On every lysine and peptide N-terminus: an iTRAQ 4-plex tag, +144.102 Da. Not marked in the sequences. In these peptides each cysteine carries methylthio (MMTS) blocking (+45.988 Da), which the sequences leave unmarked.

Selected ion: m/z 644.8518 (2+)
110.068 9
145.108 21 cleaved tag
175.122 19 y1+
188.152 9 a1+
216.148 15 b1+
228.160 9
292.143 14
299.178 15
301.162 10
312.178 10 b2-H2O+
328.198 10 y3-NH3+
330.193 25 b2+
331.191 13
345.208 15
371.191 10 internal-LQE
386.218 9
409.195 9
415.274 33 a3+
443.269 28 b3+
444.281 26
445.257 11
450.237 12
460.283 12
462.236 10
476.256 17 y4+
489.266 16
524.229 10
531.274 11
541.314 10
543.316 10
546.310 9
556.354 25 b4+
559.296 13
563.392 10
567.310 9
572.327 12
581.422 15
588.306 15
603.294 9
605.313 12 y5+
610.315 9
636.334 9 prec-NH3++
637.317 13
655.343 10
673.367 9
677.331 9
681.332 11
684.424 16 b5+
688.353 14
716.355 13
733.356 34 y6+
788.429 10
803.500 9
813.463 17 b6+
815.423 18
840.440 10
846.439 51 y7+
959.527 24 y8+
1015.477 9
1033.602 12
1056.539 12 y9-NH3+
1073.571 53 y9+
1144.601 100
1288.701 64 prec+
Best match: ANLLQEMGIR (99%)
Monoisotopic mass: 1287.7091 Da
Precursor error: -15.5 ppm
Bond coverage: 7 of 9
Residues whose order the peaks leave open: M7-I9

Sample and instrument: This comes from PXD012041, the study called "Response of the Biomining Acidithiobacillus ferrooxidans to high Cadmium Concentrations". Organism: Acidithiobacillus ferrooxidans ATCC 53993. Conditions of this sample: strain: ATCC 53993; material: cells; itraq mix: control (114), adapted to 100 mM CdSO4 (115), 60 min shock in 75 mM CdSO4 (116). The protein sample was treated with trypsin for digestion. Mass spectrometer: TripleTOF 5600.